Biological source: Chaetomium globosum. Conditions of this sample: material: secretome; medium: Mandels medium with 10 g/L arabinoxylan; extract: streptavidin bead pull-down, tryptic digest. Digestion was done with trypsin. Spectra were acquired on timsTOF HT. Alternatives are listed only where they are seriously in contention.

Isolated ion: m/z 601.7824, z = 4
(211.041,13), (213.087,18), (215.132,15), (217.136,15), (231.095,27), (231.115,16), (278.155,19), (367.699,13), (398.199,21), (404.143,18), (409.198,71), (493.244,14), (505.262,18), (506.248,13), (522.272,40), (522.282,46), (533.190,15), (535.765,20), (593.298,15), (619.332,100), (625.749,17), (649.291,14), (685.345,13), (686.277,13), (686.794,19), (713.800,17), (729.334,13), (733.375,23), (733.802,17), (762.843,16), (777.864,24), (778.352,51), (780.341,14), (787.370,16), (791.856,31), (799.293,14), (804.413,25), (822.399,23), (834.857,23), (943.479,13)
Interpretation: EEYEEHQKELEGVANPIMMK (90%)
PTMs: none; Calculated mass: 2403.1086 Da; Precursor mass error: -3.4 ppm; Backbone bonds with an ion: 6 of 19; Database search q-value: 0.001; Protein: Heat shock 70 kDa protein (CHGG_08262, Q2GUU2); Observed mass: 2403.100 Da
Labelled peaks: y2 at 278.155, y3 at 409.198, y4 at 522.282, y5 at 619.332, y6 at 733.375, y7 at 804.413, y9-NH3 at 943.479, y11-NH3²⁺ at 593.298, b3-H2O at 404.143, b4-H2O at 533.190, b6-H2O at 799.293, b10-H2O²⁺ at 649.291, b13-H2O²⁺ at 791.856, a2 at 231.095